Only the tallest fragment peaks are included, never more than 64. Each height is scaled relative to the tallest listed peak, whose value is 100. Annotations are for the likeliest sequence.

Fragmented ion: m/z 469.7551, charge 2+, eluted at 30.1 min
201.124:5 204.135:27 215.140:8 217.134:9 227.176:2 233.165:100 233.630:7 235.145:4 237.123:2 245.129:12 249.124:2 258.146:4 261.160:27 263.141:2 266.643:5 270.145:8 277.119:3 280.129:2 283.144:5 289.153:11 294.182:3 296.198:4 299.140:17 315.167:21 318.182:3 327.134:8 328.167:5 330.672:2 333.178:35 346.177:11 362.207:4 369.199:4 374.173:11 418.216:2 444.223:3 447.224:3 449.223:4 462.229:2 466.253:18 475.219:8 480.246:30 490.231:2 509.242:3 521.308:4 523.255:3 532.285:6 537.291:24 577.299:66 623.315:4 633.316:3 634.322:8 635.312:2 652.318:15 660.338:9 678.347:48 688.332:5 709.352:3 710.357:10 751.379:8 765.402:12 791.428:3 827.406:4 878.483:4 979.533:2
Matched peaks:
| m/z | ion |
|---|---|
| 204.135 | y1 |
| 333.178 | y2 |
| 480.246 | y3 |
| 577.299 | y4 |
| 289.153 | y4^2 |
| 678.347 | y5 |
| 791.428 | y6 |
| 261.160 | b2 |
| 362.207 | b3 |
| 315.167 | y2-H2O |
| 660.338 | y5-H2O |
| 330.672 | y5-H2O^2 |
| 233.165 | a2 |
| 215.140 | internal-IT |
| 217.134 | internal-PF-CO |
| 245.129 | internal-PF |
| 249.124 | internal-FE-CO |
| 277.119 | internal-FE |
| 328.167 | internal-TPF-H2O |
| 346.177 | internal-TPF |
| 374.173 | internal-PFE |
| 475.219 | internal-TPFE |
Matches: {"FITPFEK(cam)": "favoured", "FITPFE(cam)K": "outside chance"}
The peaks do not settle the modification site.

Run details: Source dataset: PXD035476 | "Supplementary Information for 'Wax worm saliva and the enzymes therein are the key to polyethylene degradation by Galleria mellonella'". The biological source of the sample is Galleria mellonella. The sample: material: saliva; time: larva; medium: beeswax. The enzyme used for digestion was trypsin. For these measurements the instrument was Q Exactive HF.